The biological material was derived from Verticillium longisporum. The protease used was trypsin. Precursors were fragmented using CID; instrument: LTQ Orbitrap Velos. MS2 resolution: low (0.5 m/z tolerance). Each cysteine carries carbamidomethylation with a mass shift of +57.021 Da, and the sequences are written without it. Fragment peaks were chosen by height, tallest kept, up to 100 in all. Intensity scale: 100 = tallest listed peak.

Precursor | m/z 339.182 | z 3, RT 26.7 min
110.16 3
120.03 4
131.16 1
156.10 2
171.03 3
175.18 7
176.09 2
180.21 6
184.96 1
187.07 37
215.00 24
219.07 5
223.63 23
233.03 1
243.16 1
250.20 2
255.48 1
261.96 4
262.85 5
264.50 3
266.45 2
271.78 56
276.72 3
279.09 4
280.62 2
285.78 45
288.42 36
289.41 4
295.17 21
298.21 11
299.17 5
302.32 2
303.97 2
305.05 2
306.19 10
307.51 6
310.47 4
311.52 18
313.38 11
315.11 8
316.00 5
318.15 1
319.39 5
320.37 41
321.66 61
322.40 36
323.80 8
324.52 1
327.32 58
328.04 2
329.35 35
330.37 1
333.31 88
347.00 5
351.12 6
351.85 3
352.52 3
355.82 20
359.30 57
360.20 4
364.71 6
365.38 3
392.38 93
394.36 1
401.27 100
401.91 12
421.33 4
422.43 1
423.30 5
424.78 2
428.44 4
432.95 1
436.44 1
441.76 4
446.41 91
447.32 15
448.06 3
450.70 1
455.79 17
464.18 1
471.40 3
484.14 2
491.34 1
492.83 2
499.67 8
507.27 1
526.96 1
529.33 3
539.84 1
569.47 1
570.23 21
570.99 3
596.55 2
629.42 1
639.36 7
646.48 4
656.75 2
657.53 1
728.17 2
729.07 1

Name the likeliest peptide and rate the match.
* DVHFASAIR (99%)

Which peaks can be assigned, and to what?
{"immonium H": 110.16, "immonium F": 120.03, "y(1)": 175.18, "a(2)": 187.07, "y(4)++": 223.63, "b(5)++": 285.78, "y(2)": 288.42, "b(6)-H2O++": 320.37, "y(6)-H2O++": 323.80, "b(6)++": 329.35, "b(7)-H2O++": 355.82, "y(3)": 359.30, "y(3) isotope": 360.20, "y(7)++": 401.27, "y(4)": 446.41, "y(4) isotope": 447.32, "b(5)": 570.23}